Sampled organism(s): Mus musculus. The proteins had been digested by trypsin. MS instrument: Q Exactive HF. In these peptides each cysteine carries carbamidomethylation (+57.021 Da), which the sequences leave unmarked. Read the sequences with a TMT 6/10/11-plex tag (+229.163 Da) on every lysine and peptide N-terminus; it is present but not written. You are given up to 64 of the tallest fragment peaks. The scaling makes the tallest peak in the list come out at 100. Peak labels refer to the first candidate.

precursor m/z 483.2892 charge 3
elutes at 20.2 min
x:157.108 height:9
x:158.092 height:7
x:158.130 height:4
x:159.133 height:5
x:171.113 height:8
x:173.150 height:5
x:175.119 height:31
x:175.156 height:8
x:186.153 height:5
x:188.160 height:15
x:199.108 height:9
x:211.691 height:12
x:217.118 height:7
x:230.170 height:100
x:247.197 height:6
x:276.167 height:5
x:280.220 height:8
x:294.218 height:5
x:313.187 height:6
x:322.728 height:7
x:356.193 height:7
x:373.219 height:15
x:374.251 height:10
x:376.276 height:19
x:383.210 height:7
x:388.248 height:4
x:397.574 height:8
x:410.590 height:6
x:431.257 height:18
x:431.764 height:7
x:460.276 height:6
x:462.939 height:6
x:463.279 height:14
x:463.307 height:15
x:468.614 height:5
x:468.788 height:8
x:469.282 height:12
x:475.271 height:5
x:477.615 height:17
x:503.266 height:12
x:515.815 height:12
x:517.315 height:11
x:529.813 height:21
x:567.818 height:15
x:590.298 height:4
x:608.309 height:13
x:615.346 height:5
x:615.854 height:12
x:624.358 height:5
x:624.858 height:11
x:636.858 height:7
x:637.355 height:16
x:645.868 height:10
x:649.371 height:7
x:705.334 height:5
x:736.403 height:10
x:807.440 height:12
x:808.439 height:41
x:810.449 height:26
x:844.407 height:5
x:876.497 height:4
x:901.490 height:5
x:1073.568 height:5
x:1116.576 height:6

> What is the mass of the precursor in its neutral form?
1446.846 Da; that is (m/z − 1.00728) times 3.

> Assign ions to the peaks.
157.108 -> y1-H2O, 158.092 -> y1-NH3, 175.119 -> y1, 230.170 -> whole tag, 276.167 -> y2, 294.218 -> b1 2+, 322.728 -> b2 2+, 356.193 -> y3-NH3, 373.219 -> y3, 388.248 -> b3 2+, 431.764 -> b4 2+, 460.276 -> b5 2+, 477.615 -> precursor-NH3 3+, 529.813 -> b6-NH3 2+, 844.407 -> y8-NH3

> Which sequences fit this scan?
KGMSGRPTR [very strong, 99%]

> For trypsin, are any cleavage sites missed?
1 missed: after K1.